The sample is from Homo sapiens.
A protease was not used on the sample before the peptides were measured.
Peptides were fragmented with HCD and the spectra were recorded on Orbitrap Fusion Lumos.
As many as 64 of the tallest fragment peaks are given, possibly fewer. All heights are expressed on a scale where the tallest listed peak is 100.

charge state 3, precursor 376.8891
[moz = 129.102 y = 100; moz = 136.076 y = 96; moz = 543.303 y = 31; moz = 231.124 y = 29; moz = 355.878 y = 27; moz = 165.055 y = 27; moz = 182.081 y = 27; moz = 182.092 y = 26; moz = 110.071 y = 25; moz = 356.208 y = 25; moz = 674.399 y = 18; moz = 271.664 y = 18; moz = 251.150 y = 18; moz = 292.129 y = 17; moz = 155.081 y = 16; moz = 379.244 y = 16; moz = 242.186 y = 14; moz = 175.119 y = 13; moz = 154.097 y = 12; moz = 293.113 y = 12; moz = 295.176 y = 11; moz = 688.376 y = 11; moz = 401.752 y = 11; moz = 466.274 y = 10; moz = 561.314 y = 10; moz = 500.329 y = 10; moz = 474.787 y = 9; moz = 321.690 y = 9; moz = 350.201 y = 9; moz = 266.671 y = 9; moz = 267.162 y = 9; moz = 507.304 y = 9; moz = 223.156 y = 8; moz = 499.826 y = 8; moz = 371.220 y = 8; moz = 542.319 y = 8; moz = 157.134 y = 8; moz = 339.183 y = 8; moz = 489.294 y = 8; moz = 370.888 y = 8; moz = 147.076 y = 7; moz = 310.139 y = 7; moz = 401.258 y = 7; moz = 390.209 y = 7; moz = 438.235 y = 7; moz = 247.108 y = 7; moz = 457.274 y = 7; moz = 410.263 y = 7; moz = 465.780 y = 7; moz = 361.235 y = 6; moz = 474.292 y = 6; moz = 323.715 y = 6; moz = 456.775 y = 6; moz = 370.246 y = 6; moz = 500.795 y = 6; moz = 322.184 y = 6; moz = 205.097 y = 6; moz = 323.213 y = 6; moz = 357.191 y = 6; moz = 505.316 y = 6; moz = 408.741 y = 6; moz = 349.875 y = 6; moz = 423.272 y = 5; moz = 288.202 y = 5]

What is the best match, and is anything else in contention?
QAIKHLKQY
How sure: highly likely, 85%
Alternatives: QALKHLKQY - less likely, 15%
I/L variants: identical fragment masses.

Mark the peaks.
{"136.076": "imm(Y)", "182.081": "y1", "182.092": "b2-H2O", "110.071": "imm(H)", "674.399": "b6-NH3", "292.129": "y2-H2O", "379.244": "internal-IKH", "293.113": "y2-NH3", "295.176": "b3-H2O", "688.376": "y5", "401.752": "b7-NH3^2", "561.314": "b5-NH3", "507.304": "internal-HLKQ", "371.220": "precursor-H2O^3 isotope", "370.888": "precursor-H2O^3", "310.139": "y2", "401.258": "b7-H2O^2", "438.235": "y3", "410.263": "b7^2", "465.780": "b8-NH3^2", "474.292": "b8^2", "370.246": "internal-LKQ", "500.795": "y8^2", "408.741": "y6^2", "423.272": "b4-H2O"}

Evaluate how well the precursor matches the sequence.
Compared with the calculated m/z (376.8890), the error amounts to +0.3 ppm.

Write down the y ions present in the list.
y1, y2, y3, y5, y6 and y8.

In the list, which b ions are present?
b7 and b8.